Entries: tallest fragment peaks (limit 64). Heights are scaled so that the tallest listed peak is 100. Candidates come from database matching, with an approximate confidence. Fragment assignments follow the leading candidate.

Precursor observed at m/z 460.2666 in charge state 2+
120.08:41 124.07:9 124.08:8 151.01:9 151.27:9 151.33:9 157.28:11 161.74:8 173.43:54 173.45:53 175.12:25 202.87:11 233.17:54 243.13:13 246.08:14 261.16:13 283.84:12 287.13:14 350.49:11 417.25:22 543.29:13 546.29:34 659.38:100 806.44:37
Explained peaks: y1 +R = 175.12, y3 +IE = 417.25, y4 +E = 546.29, y5 +L = 659.38, y6 +F = 806.44, b2 +LF = 261.16, y2-NH3 = 287.13, a2 = 233.17, internal-LE = 243.13, immonium F = 120.08
Candidates:
#1 LFLEIER	confident, 99%
Modifications: none
Elemental formula: C43H70N10O12
Calculated mass: 918.5175 Da
Mass error: +1.3 ppm
Share of listed intensity explained: 61%
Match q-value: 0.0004
Species: Mus musculus
Order taken from the database: I5-E6

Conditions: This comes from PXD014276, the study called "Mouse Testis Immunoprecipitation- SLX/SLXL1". The sample comes from Mus musculus. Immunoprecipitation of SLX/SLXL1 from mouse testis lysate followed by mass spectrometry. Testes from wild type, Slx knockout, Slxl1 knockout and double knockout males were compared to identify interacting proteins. Recorded for this sample: material: testis lysate; treatment: SLX/SLXL1 antibody immunoprecipitation. Protease: trypsin. Ions fragmented via HCD.